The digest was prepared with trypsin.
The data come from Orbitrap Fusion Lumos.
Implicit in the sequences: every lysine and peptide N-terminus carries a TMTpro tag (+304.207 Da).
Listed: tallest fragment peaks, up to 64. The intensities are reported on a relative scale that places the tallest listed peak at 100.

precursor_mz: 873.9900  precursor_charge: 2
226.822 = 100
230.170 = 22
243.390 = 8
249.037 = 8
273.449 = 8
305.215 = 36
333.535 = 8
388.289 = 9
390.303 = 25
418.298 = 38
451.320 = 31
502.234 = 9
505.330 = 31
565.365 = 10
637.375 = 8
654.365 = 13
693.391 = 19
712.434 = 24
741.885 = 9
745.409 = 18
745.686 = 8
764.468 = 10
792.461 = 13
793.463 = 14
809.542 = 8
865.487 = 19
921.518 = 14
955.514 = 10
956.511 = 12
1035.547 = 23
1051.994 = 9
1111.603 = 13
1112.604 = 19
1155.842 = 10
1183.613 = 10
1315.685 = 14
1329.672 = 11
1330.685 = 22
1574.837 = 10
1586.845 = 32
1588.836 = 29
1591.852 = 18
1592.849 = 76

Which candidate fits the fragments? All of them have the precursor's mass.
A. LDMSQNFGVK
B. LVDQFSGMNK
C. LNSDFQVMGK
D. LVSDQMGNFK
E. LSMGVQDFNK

E, LSMGVQDFNK.

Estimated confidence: very strong
Assigned peaks:
cleaved tag 305.215
a1 390.303
b1 418.298
y1 451.320
b2 505.330
y2 565.365
b4 693.391
y3 712.434
a5 764.468
b5 792.461
y5 955.514
y5 13C 956.511
b7 1035.547
y7 1111.603
y9 1329.672